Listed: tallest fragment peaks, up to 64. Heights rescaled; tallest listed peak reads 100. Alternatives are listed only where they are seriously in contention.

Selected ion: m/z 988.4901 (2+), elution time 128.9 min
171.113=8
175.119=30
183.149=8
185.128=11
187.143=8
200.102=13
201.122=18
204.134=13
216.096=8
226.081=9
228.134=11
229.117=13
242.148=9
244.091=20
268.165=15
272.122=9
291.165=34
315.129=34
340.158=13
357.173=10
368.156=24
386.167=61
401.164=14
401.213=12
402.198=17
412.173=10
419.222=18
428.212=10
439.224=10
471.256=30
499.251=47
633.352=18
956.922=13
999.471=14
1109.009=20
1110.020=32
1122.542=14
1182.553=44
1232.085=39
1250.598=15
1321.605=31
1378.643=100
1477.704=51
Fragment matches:
204.134 → y2
291.165 → y3
419.222 → y4
633.352 → y6
1250.598 → y11
1321.605 → y12
1378.643 → y13
1477.704 → y14
200.102 → b3
386.167 → b5
499.251 → b6
401.213 → y4-H2O
402.198 → y4-NH3
368.156 → b5-H2O
471.256 → a6
201.122 → internal DI-CO
216.096 → internal QS
228.134 → internal VGA
229.117 → internal DI
242.148 → internal IQ
244.091 → internal GAD
315.129 → internal AGAD
357.173 → internal GADI
Rank 1: AAGADIVGAEDLMETIQSGK
Probability correct: 98%
Formula: C82H138N22O32S; Calculated monoisotopic mass: 1974.9568 Da; Error: +4.5 ppm; Bonds covered: 10 of 19; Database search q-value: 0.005; Neutral mass: 1974.966 Da

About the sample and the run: Digestion protease: trypsin. For these measurements the instrument was Q Exactive.